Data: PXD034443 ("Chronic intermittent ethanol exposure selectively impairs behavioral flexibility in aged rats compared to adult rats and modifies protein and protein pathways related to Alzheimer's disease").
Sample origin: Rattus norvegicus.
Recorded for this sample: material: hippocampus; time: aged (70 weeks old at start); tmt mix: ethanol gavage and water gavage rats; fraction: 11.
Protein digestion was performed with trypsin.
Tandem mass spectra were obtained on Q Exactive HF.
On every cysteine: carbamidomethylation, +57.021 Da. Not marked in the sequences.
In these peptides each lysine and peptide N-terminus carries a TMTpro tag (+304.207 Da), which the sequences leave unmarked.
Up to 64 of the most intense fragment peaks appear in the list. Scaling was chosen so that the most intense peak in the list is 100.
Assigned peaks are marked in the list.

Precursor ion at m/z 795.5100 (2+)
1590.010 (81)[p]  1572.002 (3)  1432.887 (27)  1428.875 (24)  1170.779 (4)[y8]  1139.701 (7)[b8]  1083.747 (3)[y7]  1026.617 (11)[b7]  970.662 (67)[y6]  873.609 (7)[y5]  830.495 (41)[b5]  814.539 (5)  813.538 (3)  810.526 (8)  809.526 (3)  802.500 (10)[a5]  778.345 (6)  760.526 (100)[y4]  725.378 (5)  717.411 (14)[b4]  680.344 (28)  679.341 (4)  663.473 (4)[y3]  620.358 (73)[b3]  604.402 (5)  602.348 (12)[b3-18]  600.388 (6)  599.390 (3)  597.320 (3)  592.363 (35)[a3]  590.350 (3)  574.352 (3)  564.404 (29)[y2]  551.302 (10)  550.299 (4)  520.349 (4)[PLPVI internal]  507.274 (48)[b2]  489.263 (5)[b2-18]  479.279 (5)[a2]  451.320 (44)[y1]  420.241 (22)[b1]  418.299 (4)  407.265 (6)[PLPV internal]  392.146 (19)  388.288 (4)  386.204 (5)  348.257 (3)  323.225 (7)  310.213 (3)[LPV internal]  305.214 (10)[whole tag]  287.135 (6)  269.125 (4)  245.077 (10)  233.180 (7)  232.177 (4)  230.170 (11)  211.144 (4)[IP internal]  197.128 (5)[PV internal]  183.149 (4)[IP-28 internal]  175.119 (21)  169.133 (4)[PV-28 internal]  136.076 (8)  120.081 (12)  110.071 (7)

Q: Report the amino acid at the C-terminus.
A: Lysine [K].

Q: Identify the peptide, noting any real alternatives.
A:
1) DSIPLPVIK, firm

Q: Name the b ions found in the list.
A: b1, b2, b3, b4, b5, b7 and b8.

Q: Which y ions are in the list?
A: y1, y2, y3, y4, y5, y6, y7 and y8.